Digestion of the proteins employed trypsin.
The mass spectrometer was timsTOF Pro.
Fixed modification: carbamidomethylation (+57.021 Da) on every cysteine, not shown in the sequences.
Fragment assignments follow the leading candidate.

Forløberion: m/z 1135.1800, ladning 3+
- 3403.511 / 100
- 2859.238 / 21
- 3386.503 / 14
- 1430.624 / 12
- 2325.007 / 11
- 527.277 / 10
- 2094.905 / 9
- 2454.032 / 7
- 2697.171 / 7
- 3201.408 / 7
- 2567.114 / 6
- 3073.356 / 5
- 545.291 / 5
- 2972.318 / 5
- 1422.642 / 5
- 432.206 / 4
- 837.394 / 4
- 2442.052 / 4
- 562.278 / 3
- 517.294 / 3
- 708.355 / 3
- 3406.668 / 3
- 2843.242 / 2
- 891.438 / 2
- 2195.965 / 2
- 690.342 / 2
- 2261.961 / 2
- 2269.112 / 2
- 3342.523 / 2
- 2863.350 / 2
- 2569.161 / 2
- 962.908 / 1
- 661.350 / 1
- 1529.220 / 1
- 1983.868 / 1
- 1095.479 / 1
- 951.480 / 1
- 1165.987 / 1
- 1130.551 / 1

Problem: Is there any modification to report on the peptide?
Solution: Yes. To report: oxidation on M16.

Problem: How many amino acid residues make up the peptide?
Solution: Residue count: 30.

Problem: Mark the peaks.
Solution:
432.206  b4
517.294  a5
527.277  b5-H2O
545.291  b5
562.278  y5
661.350  y6
690.342  b6-H2O
708.355  b6
837.394  b7
891.438  y8
962.908  y17 2+
2094.905  y19
2195.965  y20
2261.961  b20-NH3
2325.007  y21
2442.052  b21
2454.032  y22
2567.114  y23
2859.238  y25
2972.318  y26
3073.356  y27
3201.408  y28
3403.511  precursor

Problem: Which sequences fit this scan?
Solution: TTQTIYELEETGIHGM[Oxidation]CPSNYATEVNAETK
Assignment confidence: 99%

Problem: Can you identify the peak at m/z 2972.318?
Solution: Identity of m/z 2972.318: y26 - the last 26 residues (IYELEETGIHGMCPSNYATEVNAETK), charge 1+.

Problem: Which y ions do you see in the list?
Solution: y5, y6, y8, y17, y19, y20, y21, y22, y23, y25, y26, y27 and y28.